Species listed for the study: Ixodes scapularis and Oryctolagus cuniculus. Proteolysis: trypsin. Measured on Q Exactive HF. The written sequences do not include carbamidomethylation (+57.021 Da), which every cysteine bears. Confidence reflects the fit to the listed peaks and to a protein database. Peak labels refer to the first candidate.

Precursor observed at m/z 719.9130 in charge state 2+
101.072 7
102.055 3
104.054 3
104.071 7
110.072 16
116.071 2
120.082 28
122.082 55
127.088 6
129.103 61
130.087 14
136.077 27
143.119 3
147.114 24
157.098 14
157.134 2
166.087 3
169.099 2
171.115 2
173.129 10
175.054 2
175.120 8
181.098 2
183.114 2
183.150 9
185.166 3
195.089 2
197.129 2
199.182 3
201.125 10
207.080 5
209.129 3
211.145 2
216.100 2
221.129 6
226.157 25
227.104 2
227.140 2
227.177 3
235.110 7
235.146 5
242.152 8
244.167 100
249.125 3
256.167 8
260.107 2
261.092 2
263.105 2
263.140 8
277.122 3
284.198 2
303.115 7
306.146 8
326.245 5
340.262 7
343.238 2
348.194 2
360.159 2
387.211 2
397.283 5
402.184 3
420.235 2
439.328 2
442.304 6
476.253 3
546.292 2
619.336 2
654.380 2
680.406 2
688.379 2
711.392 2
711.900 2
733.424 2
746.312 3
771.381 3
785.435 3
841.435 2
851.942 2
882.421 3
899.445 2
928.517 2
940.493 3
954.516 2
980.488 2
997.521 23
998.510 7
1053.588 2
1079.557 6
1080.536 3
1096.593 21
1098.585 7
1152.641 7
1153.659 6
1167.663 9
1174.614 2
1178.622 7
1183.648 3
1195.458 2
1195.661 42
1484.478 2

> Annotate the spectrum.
[(244.167, "y2"), (129.103, "a1"), (1195.661, "b10"), (226.157, "y2-H2O"), (147.114, "y1"), (997.521, "b8"), (1096.593, "b9"), (130.087, "y1-NH3"), (157.098, "b1"), (1167.663, "a10"), (256.167, "b2"), (1178.622, "b10-NH3"), (442.304, "y4"), (1079.557, "b9-NH3"), (1183.648, "y10"), (102.055, "immonium E"), (785.435, "b6"), (104.054, "immonium M"), (387.211, "b3"), (711.900, "p-NH3^2+ iso1"), (227.140, "y2-NH3"), (197.129, "internal VP"), (343.238, "y3"), (980.488, "b8-NH3"), (261.092, "internal ME"), (654.380, "y6"), (711.392, "p-NH3^2+"), (360.159, "internal VME")]

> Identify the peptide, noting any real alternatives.
  [+43.0058]-IVMELRPDVVPK - fairly confident

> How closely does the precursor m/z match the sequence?
Calculation gives m/z 719.9080, hence an error of +7.0 ppm.